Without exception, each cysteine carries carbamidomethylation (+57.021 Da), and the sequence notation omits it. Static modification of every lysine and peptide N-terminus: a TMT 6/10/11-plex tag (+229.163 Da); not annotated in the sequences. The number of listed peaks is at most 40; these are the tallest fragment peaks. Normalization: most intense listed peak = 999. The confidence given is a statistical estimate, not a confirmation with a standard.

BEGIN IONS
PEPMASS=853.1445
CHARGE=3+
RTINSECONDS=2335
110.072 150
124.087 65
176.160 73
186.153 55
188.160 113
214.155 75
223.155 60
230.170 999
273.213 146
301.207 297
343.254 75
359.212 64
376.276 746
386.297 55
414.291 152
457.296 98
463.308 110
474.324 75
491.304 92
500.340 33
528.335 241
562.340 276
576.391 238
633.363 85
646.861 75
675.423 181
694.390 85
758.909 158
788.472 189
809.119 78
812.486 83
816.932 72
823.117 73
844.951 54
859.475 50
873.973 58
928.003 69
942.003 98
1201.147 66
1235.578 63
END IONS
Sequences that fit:
1) AINPIDRPGEPENLHIADK 0.99
Modified residues: only the fixed ones; Calculated monoisotopic mass: 2556.4066 Da; Share of listed intensity explained: 63%; Bond coverage: 10 of 18; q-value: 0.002; Species: Mus musculus; Cleavage: one end was not made by the enzyme; Residues the ladder does not order: P4-E10, P11-N13
Identified fragments:
| m/z | ion |
|---|---|
| 230.17 | cleaved tag |
| 376.28 | y1 |
| 301.21 | b1 |
| 562.34 | y3 |
| 528.34 | b3 |
| 675.42 | y4 |
| 414.29 | b2 |
| 110.07 | immonium H |
| 273.21 | a1 |
| 942.00 | b15^2 |
| 491.30 | y2 |
| 812.49 | y5 |
| 646.86 | b10^2 |
| 816.93 | b13^2 |
| 386.30 | a2 |
| 500.34 | a3 |

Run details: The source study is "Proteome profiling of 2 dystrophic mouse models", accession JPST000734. Material from Mus musculus was analysed. Digestion: trypsin. The measurements used Q Exactive as the mass spectrometer and HCD for fragmentation.